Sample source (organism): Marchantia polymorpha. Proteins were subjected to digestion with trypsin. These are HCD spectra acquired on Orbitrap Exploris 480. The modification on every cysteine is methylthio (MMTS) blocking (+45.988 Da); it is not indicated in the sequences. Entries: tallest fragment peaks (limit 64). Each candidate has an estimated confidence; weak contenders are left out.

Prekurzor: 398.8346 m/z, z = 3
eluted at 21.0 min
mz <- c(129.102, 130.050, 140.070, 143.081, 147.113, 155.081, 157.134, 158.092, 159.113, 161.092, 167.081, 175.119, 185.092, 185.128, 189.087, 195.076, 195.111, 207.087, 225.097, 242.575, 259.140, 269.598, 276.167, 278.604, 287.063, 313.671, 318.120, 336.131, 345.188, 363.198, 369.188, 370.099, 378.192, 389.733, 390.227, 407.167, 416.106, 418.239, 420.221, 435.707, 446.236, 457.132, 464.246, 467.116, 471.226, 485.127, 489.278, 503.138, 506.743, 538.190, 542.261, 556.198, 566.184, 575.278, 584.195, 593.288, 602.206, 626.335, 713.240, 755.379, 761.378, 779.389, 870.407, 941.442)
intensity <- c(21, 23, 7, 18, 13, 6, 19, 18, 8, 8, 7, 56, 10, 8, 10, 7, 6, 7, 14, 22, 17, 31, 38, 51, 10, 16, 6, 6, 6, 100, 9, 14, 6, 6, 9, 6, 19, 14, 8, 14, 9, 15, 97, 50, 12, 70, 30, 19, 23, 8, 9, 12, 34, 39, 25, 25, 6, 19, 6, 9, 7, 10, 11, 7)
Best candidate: ECHSVETSTR
Estimated probability: 99%
Alternatives: none close
Mods: only the fixed ones
Calculated monoisotopic mass: 1193.4805 Da
Mass error: +1.2 ppm
Backbone bonds with an ion: 7 of 9
Peak identities: 175.12 [y1], 276.17 [y2], 363.20 [y3], 464.25 [y4], 593.29 [y5], 779.39 [y7], 416.11 [b3], 503.14 [b4], 602.21 [b5], 158.09 [y1-NH3], 259.14 [y2-NH3], 345.19 [y3-H2O], 446.24 [y4-H2O], 575.28 [y5-H2O], 761.38 [y7-H2O], 485.13 [b4-H2O], 584.20 [b5-H2O], 713.24 [b6-H2O], 161.09 [internal TS-CO], 189.09 [internal TS], 207.09 [internal HS-H2O], 225.10 [internal HS], 287.06 [internal CH]
Another precursor seems to contribute: LAAADEHAAATR, charge 3, m/z 399.54; its peaks: 185.13 [b2], 418.24 [y4], 489.28 [y5], 626.34 [y6], 755.38 [y7], 870.41 [y8], 941.44 [y9]